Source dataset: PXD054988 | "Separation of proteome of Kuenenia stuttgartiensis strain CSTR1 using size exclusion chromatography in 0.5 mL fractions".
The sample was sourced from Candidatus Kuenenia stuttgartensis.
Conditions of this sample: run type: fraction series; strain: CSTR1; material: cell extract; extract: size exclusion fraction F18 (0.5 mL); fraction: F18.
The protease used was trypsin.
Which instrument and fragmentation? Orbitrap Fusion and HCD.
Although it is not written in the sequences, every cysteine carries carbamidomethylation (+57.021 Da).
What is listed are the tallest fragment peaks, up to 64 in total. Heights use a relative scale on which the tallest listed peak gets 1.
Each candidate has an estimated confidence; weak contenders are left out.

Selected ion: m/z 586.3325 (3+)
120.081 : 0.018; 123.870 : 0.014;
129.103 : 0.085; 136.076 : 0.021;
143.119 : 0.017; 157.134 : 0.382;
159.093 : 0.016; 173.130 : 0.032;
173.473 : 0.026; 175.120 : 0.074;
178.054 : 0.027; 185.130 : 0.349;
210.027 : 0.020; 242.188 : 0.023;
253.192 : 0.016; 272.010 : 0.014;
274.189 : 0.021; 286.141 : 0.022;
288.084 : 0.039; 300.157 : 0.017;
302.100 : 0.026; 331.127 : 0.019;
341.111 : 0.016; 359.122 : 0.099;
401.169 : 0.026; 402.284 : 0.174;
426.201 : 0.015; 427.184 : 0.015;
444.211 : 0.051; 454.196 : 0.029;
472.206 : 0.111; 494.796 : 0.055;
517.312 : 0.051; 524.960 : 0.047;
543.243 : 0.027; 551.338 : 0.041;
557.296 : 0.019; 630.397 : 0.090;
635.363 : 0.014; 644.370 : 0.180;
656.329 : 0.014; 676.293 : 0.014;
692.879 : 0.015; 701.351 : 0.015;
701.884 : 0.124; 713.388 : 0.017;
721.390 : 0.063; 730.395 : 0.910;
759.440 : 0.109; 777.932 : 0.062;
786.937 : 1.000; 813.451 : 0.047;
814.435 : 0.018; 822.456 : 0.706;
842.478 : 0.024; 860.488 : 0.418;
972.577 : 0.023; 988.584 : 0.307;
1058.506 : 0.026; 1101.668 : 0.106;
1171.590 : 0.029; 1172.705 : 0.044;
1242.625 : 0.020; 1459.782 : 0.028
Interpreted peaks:
* 175.12 = y1 +R
* 274.19 = y2 +V
* 402.28 = y3 +K
* 517.31 = y4 +D
* 630.40 = y5 +L
* 759.44 = y6 +E
* 860.49 = y7 +T
* 988.58 = y8 +K
* 494.80 = y8(2+)
* 1101.67 = y9 +L
* 551.34 = y9(2+)
* 1172.71 = y10 +A
* 644.37 = y11(2+) +D
* 701.88 = y12(2+) +D
* 1459.78 = y13 +G
* 730.40 = y13(2+)
* 786.94 = y14(2+) +I
* 524.96 = y14(3+)
* 822.46 = y15(2+) +A
* 185.13 = b2 +IA
* 656.33 = b7
* 842.48 = y7-18
* 635.36 = y11-18(2+)
* 692.88 = y12-18(2+)
* 721.39 = y13-18(2+)
* 777.93 = y14-18(2+)
* 813.45 = y15-18(2+)
* 157.13 = a2
* 242.19 = LK internal
* 286.14 = IGD internal
* 288.08 = GDD internal
* 300.16 = DAL internal
* 302.10 = DDA internal
* 359.12 = GDDA internal
* 401.17 = IGDD internal
Putative peptide: IAIGDDALKTELDKVR (prob. 0.99)
PTMs: none; Molecular formula: C76H133N21O26; Precursor error: +1.5 ppm; Bond coverage: 15 of 15; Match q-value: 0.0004; From protein: peptidylprolyl isomerase (surA, Q1PW67); Taxon: Kuenenia stuttgartiensis